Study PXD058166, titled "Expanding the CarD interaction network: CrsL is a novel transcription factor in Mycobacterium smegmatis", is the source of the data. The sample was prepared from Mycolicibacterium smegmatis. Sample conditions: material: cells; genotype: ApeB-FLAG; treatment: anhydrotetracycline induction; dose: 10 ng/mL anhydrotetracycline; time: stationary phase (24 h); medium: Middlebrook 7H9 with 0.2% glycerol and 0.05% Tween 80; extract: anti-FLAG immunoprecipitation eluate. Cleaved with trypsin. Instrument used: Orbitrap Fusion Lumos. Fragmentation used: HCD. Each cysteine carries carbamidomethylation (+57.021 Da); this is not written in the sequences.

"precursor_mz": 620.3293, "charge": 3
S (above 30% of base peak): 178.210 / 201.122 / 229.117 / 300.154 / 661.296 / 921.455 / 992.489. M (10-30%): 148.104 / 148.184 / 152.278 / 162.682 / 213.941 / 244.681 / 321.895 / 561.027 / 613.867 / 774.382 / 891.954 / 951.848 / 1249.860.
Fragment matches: 201.122: a2, 229.117: b2, 300.154: b3, 661.296: y7, 774.382: y8, 921.455: y9, 992.489: y10
Sequences that fit:
#1 DLAVAAAAAIAFLNSGGGNR, 90%
Modified residues: none
Molecular formula: C80H131N25O26
Calculated mass: 1857.9697 Da
Mass error: -2.0 ppm
Explained intensity: 48%
From protein: DUF58 domain-containing protein (MSMEI_3067, I7G8K6)
Species: Mycolicibacterium smegmatis
Precursor neutral mass: 1857.966 Da
Order not shown by the fragments: D1-L2, V4-I10, N14-R20